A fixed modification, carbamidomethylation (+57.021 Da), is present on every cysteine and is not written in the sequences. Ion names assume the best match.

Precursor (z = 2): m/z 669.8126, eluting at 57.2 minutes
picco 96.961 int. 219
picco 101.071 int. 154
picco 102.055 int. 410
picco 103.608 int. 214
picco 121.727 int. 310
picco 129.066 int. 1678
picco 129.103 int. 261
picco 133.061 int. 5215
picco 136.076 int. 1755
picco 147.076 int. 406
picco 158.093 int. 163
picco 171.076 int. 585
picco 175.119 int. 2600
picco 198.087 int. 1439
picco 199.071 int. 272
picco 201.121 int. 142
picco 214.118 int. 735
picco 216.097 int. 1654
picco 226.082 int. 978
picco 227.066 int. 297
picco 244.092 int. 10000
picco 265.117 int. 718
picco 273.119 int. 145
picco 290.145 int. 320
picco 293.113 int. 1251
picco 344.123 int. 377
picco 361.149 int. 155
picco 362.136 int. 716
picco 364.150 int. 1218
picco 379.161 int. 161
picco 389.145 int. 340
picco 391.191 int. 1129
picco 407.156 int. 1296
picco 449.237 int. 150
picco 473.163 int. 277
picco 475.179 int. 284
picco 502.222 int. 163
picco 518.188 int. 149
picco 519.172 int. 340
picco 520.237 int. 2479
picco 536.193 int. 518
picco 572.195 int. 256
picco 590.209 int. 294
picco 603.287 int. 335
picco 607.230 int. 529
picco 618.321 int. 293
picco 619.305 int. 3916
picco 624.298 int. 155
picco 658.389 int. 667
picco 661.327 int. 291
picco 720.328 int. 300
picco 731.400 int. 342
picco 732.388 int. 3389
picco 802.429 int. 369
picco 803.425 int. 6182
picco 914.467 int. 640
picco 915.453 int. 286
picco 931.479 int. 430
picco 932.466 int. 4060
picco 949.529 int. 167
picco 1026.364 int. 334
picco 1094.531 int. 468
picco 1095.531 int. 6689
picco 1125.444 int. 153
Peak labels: [(175.119, "y1 +R"), (290.145, "y2 +N[+0.9840]"), (391.191, "y3 +T"), (520.237, "y4 +E"), (619.305, "y5 +V"), (732.388, "y6 +L"), (803.425, "y7 +A"), (932.466, "y8 +E"), (1095.531, "y9 +Y"), (244.092, "b2 +N[+0.9840]Q"), (407.156, "b3 +Y"), (536.193, "b4 +E"), (607.230, "b5 +A"), (158.093, "y1-NH3"), (273.119, "y2-NH3"), (502.222, "y4-H2O"), (603.287, "y10-H2O 2+"), (226.082, "b2-H2O"), (227.066, "b2-NH3"), (389.145, "b3-H2O"), (518.188, "b4-H2O"), (519.172, "b4-NH3"), (590.209, "b5-NH3"), (216.097, "a2"), (379.161, "a3"), (265.117, "int. YE-CO"), (293.113, "int. YE"), (364.150, "int. YEA"), (101.071, "Imm-Q"), (102.055, "Imm-E"), (136.076, "Imm-Y")]
Possible peptides:
- N[+0.9840]QYEALVETN[+0.9840]R | weak
- NQ[+0.9840]YEALVETN[+0.9840]R | weak
Protein: Keratin, type I cuticular Ha3-II (KRT33B, Q14525)
Protein positions: 230-240
Species: Homo sapiens

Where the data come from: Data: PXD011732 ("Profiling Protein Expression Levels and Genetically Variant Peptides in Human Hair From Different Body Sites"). Sample species: Homo sapiens. Protein digestion was performed with trypsin. Instrument used: Q Exactive. Fragmentation used: HCD.